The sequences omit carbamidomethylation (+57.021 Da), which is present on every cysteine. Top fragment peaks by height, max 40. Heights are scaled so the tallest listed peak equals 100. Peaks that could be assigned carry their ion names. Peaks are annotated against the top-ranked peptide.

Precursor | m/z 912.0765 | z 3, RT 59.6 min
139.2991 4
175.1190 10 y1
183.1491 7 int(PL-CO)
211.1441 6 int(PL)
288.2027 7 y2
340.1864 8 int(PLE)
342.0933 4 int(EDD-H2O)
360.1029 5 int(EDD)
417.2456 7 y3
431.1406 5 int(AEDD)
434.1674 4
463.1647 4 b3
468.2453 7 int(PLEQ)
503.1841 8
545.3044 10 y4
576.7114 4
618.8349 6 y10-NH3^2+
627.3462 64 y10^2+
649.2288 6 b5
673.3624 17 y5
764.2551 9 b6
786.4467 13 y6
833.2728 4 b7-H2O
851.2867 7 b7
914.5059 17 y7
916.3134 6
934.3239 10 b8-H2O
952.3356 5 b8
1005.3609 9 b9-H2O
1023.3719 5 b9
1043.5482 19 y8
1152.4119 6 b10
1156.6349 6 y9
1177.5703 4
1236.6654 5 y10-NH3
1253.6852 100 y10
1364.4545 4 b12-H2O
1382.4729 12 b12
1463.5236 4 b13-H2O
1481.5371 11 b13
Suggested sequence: (ac)-M(ox)WSGEDSTAEDDVPLEQIQQEIR (prob. 40%) or (ac)-MW(ox)SGEDSTAEDDVPLEQIQQEIR (prob. 20%)

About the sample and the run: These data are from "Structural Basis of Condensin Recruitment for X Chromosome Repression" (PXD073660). Source organism: Caenorhabditis elegans. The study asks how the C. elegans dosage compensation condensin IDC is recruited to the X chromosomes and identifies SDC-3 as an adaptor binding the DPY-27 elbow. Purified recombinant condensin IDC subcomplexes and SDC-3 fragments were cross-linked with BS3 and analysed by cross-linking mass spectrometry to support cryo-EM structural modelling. Conditions of this sample: treatment: BS3 cross-linking; dose: 0.5 mM BS3; extract: in-gel trypsin digest of cross-linked bands. Cleavage enzyme: trypsin. These spectra were measured on Orbitrap Ascend.